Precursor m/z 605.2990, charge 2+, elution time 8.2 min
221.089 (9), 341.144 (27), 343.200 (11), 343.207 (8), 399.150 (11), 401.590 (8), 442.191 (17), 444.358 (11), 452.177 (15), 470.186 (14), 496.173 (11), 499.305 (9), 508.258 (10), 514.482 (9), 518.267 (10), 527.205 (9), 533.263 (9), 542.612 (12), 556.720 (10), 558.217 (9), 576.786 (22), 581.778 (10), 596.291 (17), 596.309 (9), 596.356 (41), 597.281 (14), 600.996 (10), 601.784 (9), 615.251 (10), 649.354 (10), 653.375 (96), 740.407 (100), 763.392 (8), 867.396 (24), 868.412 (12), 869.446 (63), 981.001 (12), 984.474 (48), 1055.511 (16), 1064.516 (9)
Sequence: GPADESGPRPVQ
Probability: 99%
Precursor mass error: +4.0 ppm
Share of listed intensity explained: 68%
Protein match: MAPK regulated corepressor interacting protein 2 (Mcrip2, Q9CQB2)
Location: 115-126
Protein's organism: Mus musculus
Measured neutral mass: 1208.583 Da
Order taken from the database: P10-Q12
Assigned peaks: 740.41 (y7), 653.38 (y6), 869.45 (y8), 984.47 (y9), 596.36 (y5), 341.14 (b4), 867.40 (b9), 576.79 (y11^2+), 596.29 (precursor-18^2+), 442.19 (a5), 1055.51 (y10), 452.18 (b5-18), 470.19 (b5), 343.20 (y3), 499.31 (y4)

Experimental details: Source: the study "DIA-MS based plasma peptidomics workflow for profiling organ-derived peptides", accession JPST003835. The sample was obtained from Mus musculus. The sample: material: kidney; extract: endogenous peptide extract. The peptides were analyzed without enzymatic digestion. Mass spectrometer: timsTOF HT.